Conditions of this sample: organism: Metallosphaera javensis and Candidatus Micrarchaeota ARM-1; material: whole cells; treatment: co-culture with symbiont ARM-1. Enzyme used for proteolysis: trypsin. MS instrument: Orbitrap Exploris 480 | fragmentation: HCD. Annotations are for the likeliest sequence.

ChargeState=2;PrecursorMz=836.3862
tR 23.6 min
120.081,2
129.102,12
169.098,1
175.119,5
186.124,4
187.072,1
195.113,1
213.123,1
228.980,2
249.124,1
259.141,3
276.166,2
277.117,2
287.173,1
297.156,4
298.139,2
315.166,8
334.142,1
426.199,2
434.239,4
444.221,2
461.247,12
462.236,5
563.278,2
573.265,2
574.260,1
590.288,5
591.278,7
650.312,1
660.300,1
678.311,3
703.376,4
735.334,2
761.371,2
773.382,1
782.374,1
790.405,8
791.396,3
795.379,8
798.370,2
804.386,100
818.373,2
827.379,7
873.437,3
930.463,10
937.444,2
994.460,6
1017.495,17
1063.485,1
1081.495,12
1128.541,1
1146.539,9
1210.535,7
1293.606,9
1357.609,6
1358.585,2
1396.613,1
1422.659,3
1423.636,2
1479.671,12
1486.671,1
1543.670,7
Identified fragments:
175.12  y1 +R
276.17  y2 +T
461.25  y4 +GQ
590.29  y5 +E
703.38  y6 +L
790.41  y7 +S
937.44  y8 +M(+15.99)
994.46  y9 +G
1081.50  y10 +S
1210.54  y11 +E
1357.61  y12 +F
1543.67  y14 +GE
186.12  b2 +KG
315.17  b3 +E
462.24  b4 +F
591.28  b5 +E
678.31  b6 +S
735.33  b7 +G
1396.61  b13
259.14  y2-NH3
773.38  y7-NH3
873.44  y8-CH4SO
930.46  y9-CH4SO
1017.50  y10-CH4SO
1063.49  y10-H2O
1146.54  y11-CH4SO
1293.61  y12-CH4SO
1422.66  y13-CH4SO
1479.67  y14-CH4SO
169.10  b2-NH3
297.16  b3-H2O
298.14  b3-NH3
444.22  b4-H2O
573.27  b5-H2O
660.30  b6-H2O
818.37  b8-CH4SO
287.17  a3
434.24  a4
650.31  a6
804.39  prec-CH4SO^2
827.38  prec-H2O^2
187.07  int. GE
249.12  int. EF-CO
277.12  int. EF
334.14  int. GEF
120.08  F immonium
Call: KGEFESGM(+15.99)SLEGQTR (99%)
Modified residues: oxidation on M8; Elemental formula: C68H110N20O27S; Calculated mass: 1670.7570 Da; Mass error: +0.5 ppm; Matched intensity: 87%; Bonds covered: 13 of 14; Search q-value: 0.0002; Order not shown by the fragments: G12-Q13